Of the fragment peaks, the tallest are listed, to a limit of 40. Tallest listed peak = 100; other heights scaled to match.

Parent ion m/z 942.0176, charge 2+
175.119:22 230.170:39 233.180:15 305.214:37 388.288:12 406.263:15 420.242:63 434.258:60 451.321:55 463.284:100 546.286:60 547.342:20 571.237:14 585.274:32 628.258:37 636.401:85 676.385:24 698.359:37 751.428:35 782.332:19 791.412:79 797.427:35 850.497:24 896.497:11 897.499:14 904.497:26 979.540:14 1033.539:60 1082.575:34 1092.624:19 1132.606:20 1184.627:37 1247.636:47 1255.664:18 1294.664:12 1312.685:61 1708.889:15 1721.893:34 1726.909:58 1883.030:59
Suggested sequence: (+304.21)-ELEDLEVDGQK(+304.21)
P(correct): 99%
Close rivals: nothing close
Formula: C69[13C]14H137N15[15N]4O29
Calculated monoisotopic mass: 1882.0181 Da
Error: +1.4 ppm
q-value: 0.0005
Source protein: RNA cytosine C(5)-methyltransferase NSUN2 (NSUN2, Q08J23)
Species: Homo sapiens
Neutral mass: 1882.021 Da
Order not shown by the fragments: G9-Q10
Peaks accounted for:
451.321,y1
636.401,y3
751.428,y4
850.497,y5
979.540,y6
1092.624,y7
434.258,b1
547.342,b2
676.385,b3
791.412,b4
904.497,b5
1033.539,b6
1132.606,b7
1247.636,b8
406.263,a1
1883.030,prec
305.214,cleaved tag

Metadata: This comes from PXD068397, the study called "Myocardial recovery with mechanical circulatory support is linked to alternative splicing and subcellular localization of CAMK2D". In terms of species, the sample is from Homo sapiens. Digested with trypsin. Mass spectrometer used: Q Exactive HF-X. Processing: isotope clusters collapsed and converted to charge 1; other peaks left as measured.